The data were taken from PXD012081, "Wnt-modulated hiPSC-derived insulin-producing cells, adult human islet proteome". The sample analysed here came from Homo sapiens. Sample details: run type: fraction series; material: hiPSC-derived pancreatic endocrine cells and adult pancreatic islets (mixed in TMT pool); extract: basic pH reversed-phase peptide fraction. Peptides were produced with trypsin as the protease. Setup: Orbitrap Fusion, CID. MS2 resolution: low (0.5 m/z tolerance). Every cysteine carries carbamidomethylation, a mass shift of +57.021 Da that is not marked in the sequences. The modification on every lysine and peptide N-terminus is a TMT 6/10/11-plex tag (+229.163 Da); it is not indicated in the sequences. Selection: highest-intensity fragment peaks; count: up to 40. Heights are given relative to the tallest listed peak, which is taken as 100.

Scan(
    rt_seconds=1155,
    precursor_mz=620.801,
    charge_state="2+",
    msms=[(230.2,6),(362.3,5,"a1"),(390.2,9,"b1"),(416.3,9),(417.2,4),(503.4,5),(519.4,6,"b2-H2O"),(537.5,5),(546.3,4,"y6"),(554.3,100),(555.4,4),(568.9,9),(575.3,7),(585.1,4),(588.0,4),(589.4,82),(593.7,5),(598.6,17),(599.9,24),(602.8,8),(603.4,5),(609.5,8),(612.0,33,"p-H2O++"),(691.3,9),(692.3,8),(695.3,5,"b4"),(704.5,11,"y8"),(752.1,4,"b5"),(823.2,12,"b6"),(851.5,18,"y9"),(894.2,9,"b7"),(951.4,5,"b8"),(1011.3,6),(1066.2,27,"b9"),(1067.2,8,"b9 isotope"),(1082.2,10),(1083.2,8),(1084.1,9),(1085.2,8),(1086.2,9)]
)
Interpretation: CFGTGAAGN[Deamidated]R (98%)
Formula: C48[13C]4H82N15[15N]O17S; Bond coverage: 8 of 9; From protein: DNA-dependent protein kinase catalytic subunit (PRKDC, P78527); Species: Homo sapiens; Measured neutral mass: 1239.587 Da